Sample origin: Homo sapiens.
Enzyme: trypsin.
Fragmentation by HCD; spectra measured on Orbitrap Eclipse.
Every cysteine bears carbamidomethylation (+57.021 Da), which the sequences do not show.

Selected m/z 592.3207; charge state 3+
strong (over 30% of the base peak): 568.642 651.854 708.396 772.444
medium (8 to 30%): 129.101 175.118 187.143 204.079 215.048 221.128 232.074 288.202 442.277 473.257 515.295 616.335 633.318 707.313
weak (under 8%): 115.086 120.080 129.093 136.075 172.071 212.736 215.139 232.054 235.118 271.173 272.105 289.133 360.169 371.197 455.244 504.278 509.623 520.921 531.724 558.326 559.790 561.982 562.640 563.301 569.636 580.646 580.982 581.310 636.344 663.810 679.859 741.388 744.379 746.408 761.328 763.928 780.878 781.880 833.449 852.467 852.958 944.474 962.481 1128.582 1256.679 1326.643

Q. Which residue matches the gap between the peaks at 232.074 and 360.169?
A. Observed difference: 128.095. Matching residue: lysine (K). Residue mass: 128.095.

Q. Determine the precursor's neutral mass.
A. Take the m/z, subtract 1.00728, multiply what remains by 3, and you get 1773.940 Da.

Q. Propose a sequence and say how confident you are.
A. ACKLAIRESIESEIR [0.99]

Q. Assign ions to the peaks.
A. 772.444 = y13++ | 708.396 = y12++ | 651.854 = y11++ | 568.642 = y14+++ | 288.202 = y2+ | 232.074 = b2+ | 616.335 = y10++ | 204.079 = a2+ | 515.295 = y13+++ | 633.318 = y5+ | 175.118 = y1+ | 473.257 = b4+ | 289.133 = CK internal | 504.278 = y4+ | 360.169 = b3+ | 559.790 = y9++ | 763.928 = y13-NH3++ | 833.449 = y7+ | 679.859 = b12++ | 455.244 = b4-H2O+ | 744.379 = b13++ | 563.301 = b10-NH3++ | 852.467 = y14++ | 944.474 = y8-H2O+ | 962.481 = y8+ | 271.173 = y2-NH3+ | 636.344 = b11++ | 746.408 = y6+